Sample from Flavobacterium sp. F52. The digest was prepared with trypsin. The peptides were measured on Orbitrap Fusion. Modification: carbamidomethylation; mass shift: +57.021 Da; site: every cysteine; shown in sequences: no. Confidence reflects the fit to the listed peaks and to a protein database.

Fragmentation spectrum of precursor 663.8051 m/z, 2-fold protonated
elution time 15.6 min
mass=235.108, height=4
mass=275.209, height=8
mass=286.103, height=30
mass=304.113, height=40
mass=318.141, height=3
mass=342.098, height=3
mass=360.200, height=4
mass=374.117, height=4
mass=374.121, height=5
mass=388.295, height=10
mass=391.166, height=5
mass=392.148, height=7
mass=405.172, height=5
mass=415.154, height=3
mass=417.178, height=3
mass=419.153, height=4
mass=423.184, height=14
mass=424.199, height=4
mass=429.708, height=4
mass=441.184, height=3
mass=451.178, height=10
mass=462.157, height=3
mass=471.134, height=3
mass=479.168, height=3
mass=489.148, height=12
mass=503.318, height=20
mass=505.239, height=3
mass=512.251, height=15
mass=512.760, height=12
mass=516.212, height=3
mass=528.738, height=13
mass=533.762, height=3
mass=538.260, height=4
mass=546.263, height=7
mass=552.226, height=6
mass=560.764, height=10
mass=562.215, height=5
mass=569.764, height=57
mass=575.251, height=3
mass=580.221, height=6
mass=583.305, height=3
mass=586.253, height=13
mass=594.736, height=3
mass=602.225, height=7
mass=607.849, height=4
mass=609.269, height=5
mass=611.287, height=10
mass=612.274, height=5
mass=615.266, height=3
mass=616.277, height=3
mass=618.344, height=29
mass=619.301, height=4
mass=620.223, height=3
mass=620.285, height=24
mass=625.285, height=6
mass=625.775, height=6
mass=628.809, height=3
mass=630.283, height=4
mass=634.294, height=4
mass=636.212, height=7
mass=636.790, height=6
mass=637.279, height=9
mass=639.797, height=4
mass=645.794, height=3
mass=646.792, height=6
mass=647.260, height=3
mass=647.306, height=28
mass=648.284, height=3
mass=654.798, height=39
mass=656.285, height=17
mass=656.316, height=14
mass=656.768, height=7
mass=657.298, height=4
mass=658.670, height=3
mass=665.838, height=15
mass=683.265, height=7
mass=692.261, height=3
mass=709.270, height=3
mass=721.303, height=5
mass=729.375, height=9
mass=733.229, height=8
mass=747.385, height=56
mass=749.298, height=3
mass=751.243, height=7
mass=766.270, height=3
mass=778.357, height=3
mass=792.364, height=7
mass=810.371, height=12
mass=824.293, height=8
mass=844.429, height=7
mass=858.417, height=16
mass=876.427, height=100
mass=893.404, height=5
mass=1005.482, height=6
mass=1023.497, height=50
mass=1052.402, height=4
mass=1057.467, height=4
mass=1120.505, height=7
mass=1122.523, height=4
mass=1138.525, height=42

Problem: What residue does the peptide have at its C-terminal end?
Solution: It is lysine (K).

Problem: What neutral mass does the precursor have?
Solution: Subtract 1.00728 from the m/z and multiply the result by 2: 1325.596 Da.

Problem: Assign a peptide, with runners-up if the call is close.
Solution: STDFEEDDIKK
Posterior probability: 0.99
Close rivals: -

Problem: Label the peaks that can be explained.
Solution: 275.209 [y2] | 286.103 [b3-H2O] | 304.113 [b3] | 374.117 [int(EED)] | 388.295 [y3] | 423.184 [a4] | 429.708 [y7-H2O++] | 451.178 [b4] | 489.148 [int(EEDD)] | 503.318 [y4] | 512.251 [y8++] | 552.226 [a5] | 560.764 [y9-H2O++] | 562.215 [b5-H2O] | 569.764 [y9++] | 580.221 [b5] | 611.287 [y10-H2O++] | 618.344 [y5] | 620.285 [y10++] | 654.798 [parent-H2O++] | 709.270 [b6] | 729.375 [y6-H2O] | 747.385 [y6] | 824.293 [b7] | 858.417 [y7-H2O] | 876.427 [y7] | 1005.482 [y8-H2O] | 1023.497 [y8] | 1052.402 [b9] | 1120.505 [y9-H2O] | 1138.525 [y9]

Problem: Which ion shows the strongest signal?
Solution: The peak at m/z 876.427 belongs to y7, i.e. the last 7 residues (EEDDIKK), charge 1+.

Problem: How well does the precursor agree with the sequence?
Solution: Theory gives m/z 663.8066; the error is then -2.3 ppm.

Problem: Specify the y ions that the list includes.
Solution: y2, y3, y4, y5, y6, y7, y8, y9 and y10.

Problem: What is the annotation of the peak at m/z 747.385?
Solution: mz=747.385; ion=y6; description=the last 6 residues (EDDIKK), charge 1+